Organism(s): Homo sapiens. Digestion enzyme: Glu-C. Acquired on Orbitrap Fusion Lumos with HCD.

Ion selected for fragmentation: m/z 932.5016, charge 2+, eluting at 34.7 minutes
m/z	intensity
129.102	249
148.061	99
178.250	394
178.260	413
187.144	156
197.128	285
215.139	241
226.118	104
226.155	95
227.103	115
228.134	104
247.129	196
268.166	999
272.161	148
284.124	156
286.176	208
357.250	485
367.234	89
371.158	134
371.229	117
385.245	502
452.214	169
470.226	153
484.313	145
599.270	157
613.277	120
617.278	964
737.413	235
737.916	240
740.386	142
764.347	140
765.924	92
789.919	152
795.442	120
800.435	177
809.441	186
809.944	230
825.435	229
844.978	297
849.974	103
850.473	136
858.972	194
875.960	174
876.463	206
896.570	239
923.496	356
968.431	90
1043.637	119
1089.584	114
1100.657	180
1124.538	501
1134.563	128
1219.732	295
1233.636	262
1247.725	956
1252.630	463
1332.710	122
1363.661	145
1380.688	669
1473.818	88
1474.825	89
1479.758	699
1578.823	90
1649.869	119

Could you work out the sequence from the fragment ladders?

A neutral mass of 1862.989 Da follows from the precursor at m/z 932.5016 with charge 2+.

y ladder from the C-terminus, baseline water + proton = 19.018:
y1 148.061: +129.043 = E
y2 247.129: +99.068 = V
y? 617.278: +370.149 = unidentified residues
y? 764.347: +147.069 = F
y? 968.431: +204.084 = a gap (could be F + G, in either order)
y? 1124.538: +156.107 = R
y? 1252.630: +128.092 = K
y? 1380.688: +128.058 = Q
y? 1479.758: +99.070 = V
y? 1578.823: +99.065 = V
y? 1649.869: +71.046 = A
The whole peptide (MH+) lies 214.13 above the last y ion, matching a gap (could be L/I + T, in either order)

For the b series, read from the N-terminus and start from a proton (1.007):
b2 215.139: +214.132 = a gap (could be L/I + T, in either order)
b3 286.176: +71.037 = A
b4 385.245: +99.069 = V
b5 484.313: +99.068 = V
b? 896.570: +412.257 = unidentified residues
b? 1043.637: +147.067 = F
b? 1100.657: +57.020 = G
b? 1247.725: +147.068 = F
b? 1473.818: +226.093 = a gap (could be E + P, in either order)

b 1473.818 plus y 247.129 differs from the neutral mass plus two protons by 144.06 = a gap (could be G + S, in either order)

Together the steps give <214.132>AVVQKRFGF<226.093><144.06>VE, with each open stretch written as its mass.

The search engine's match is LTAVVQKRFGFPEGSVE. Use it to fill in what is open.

LT accounts for the 214.132 gap (calc. 214.132).
PE accounts for the 226.093 gap (calc. 226.095).
GS accounts for the 144.06 gap (calc. 144.053).
The whole peptide comes to 1862.989 Da, against 1862.989 measured.

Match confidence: high
Fragment matches:
  148.061 y1
  187.144 a2
  197.128 b2-H2O
  215.139 b2
  227.103 int. PE
  228.134 int. VQ
  247.129 y2
  268.166 b3-H2O
  272.161 int. TAV
  284.124 int. PEG
  286.176 b3
  357.250 a4
  367.234 b4-H2O
  371.158 int. PEGS
  371.229 int. TAVV
  385.245 b4
  470.226 int. PEGSV
  484.313 b5
  599.270 y6-H2O
  617.278 y6
  737.413 b13^2
  737.916 b13^2 13C
  740.386 y13^2
  764.347 y7
  765.924 b14^2
  789.919 y14^2
  800.435 b15-H2O^2
  809.441 b15^2
  809.944 b15^2 13C
  825.435 y15^2
  849.974 b16-H2O^2
  850.473 b16-H2O^2 13C
  858.972 b16^2
  875.960 y16^2
  876.463 y16^2 13C
  896.570 b8
  923.496 p-H2O^2
  968.431 y9
  1043.637 b9
  1100.657 b10
  1124.538 y10
  1219.732 a11
  1247.725 b11
  1252.630 y11
  1363.661 y12-NH3
  1380.688 y12
  1473.818 b13
  1474.825 b13 13C
  1479.758 y13
  1578.823 y14
  1649.869 y15